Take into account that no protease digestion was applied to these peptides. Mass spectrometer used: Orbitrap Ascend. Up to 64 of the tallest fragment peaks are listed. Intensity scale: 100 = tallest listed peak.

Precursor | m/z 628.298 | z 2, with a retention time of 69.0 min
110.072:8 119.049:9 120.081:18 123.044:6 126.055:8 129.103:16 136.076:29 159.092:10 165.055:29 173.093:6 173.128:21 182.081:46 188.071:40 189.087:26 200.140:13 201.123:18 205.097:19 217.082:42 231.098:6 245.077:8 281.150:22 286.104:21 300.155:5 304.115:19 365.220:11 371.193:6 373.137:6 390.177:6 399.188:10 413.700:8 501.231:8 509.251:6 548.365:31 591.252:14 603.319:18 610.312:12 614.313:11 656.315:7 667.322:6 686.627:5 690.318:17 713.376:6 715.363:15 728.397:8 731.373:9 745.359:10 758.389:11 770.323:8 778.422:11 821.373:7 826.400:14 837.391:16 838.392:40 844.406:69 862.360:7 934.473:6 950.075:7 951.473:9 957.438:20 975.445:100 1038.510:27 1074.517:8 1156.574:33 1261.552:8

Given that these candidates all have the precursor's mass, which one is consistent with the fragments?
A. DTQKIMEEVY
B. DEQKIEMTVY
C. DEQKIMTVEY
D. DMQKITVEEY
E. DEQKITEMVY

Best fit: E
The b and y ion matches total 5 for A, 8 for B, 7 for C, 2 for D and 10 for E.

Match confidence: 0.99
Peak identities: 136.076 [Y immonium] | 182.081 [y1] | 217.082 [a2] | 245.077 [b2] | 281.150 [y2] | 373.137 [b3] | 413.700 [b7-H2O++] | 501.231 [b4] | 614.313 [b5] | 715.363 [b6] | 826.400 [b7-H2O] | 844.406 [b7] | 957.438 [b8-H2O] | 975.445 [b8] | 1074.517 [b9]
Looks chimeric with: SESLFVSNHAY (2+, m/z 627.29): 304.115 [b3] | 390.177 [y3] | 591.252 [y5] | 690.318 [y6] | 837.391 [y7]